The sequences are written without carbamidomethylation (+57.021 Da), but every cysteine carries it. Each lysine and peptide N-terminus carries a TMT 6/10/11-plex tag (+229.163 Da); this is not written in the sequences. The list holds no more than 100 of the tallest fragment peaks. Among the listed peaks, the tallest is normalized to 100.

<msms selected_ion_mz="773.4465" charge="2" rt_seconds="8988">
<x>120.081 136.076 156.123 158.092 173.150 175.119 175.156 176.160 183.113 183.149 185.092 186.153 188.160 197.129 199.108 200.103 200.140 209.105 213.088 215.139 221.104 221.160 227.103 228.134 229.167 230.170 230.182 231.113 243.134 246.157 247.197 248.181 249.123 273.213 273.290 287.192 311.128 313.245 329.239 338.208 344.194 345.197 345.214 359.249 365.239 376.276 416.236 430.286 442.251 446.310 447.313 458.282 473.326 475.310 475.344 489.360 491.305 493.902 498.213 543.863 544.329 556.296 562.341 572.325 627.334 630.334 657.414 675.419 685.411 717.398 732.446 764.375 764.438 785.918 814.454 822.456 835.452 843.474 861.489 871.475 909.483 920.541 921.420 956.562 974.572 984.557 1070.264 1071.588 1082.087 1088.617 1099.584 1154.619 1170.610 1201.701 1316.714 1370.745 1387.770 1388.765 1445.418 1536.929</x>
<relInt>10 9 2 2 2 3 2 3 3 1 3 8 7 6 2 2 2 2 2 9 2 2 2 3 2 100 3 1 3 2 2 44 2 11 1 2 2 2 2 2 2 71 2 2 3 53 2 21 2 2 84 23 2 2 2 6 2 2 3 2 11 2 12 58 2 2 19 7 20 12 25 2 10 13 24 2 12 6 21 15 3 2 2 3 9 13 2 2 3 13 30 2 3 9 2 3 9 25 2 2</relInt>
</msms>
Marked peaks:
y1 +K	376.276
y2 +A	447.313
y3 +D	562.341
y4 +L	675.419
y5 +G	732.446
y6 +E	861.489
y7 +I	974.572
y8 +N	1088.617
y9 +I	1201.701
b1 +D	345.197
b2 +I	458.282
b3 +N	572.325
b4 +I	685.411
b5 +E	814.454
b6 +G	871.475
b7 +L	984.557
b8 +D	1099.584
y1-NH3	359.249
y4-H2O	657.414
y6-H2O	843.474
y7-H2O	956.562
y8-NH3	1071.588
a2	430.286
a3	544.329
parent-H2O++	764.438
IN-CO internal	200.140
IE-CO internal	215.139
IN internal	228.134
IE internal	243.134
cleaved tag	230.170
Top candidate: DINIEGLDAK
Posterior probability: 0.99
Elemental formula: C62[13C]8H118N14[15N]2O22
Monoisotopic mass: 1544.8816 Da
Mass error: -2.0 ppm
Explained intensity: 70%
Protein match: Neuroblast differentiation-associated protein AHNAK (AHNAK, Q09666)
Location: 5172-5181
Organism: Homo sapiens
Precursor neutral mass: 1544.878 Da
Peptide ends: one end was not made by the enzyme
Stretches of unproven order: none

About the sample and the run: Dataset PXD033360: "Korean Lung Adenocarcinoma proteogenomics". This one is from Homo sapiens. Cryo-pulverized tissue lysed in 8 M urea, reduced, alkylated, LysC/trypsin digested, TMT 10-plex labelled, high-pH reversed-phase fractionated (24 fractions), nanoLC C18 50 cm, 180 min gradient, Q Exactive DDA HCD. Experimental condition: material: lung tissue; clinical group: never-smoker lung adenocarcinoma without EGFR or ALK alteration; extract: tryptic peptides, high-pH reversed-phase fraction, global proteome; fraction: 8. Peptides were generated by digestion with trypsin. Spectra from Q Exactive, fragmentation method HCD.